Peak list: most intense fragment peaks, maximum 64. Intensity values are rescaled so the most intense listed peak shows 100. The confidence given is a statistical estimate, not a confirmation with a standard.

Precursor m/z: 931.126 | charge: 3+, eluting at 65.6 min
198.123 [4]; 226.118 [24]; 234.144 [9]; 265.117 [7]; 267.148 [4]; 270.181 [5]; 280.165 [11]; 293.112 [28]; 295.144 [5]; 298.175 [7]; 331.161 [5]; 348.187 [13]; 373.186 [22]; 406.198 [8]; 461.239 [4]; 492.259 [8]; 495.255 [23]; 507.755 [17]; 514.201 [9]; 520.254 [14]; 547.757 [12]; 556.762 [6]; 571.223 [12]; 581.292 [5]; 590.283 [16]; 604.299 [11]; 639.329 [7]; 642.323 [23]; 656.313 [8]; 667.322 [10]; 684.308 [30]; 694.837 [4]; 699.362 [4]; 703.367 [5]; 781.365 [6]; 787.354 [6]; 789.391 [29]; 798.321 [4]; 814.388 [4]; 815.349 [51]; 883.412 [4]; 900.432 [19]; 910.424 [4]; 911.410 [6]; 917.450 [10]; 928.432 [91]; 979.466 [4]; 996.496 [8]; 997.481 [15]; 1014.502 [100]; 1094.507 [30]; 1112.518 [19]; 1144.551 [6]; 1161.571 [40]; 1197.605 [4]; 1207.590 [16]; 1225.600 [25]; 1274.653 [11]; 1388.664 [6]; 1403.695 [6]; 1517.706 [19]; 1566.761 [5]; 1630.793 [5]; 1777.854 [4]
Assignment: NDFHGLMLPSIYEIFPQFFFNSK
P(correct): 99%
Elemental formula: C135H187N29O34S; Protein: Larval serum protein 1 beta chain (Lsp1beta, P11996); Protein positions: 150-172; Protein's organism: Drosophila melanogaster; Residues whose order the peaks leave open: N1-H4, P9-S10, S22-K23
Assigned peaks: internal PQ-CO (198.123) | internal PQ (226.118) | y2 (234.144) | internal YE-CO (265.117) | internal FF-CO (267.148) | internal LPS-H2O (280.165) | internal YE (293.112) | internal FF (295.144) | internal LPS (298.175) | y3-NH3 (331.161) | y3 (348.187) | internal FPQ (373.186) | internal IYE (406.198) | internal PSIY (461.239) | y4 (495.255) | y8++ (507.755) | b4 (514.201) | internal FPQF (520.254) | b10-H2O++ (547.757) | b10++ (556.762) | b5 (571.223) | y9++ (581.292) | internal PSIYE (590.283) | b11-H2O++ (604.299) | y5 (642.323) | a6 (656.313) | internal PQFFF (667.322) | b6 (684.308) | b12++ (694.837) | internal PSIYEI (703.367) | internal PQFFFN (781.365) | a7 (787.354) | y6 (789.391) | b7-NH3 (798.321) | b7 (815.349) | a8 (900.432) | b8-H2O (910.424) | b8-NH3 (911.410) | y7 (917.450) | b8 (928.432) | y8-H2O (996.496) | y8-NH3 (997.481) | y8 (1014.502) | b10-H2O (1094.507) | b10 (1112.518) | y9-NH3 (1144.551) | y9 (1161.571) | a11 (1197.605) | b11-H2O (1207.590) | b11 (1225.600) | y10 (1274.653) | b12 (1388.664) | y11 (1403.695) | b13 (1517.706) | y12 (1566.761) | b14 (1630.793) | b15 (1777.854)

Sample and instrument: organism=Drosophila melanogaster. The sample: material: larval hemolymph; genotype: fat body Mgat2-V5-TurboID (Golgi-targeted); treatment: wing disc ablation. Protease used: trypsin. Spectra from Q Exactive, fragmentation method HCD.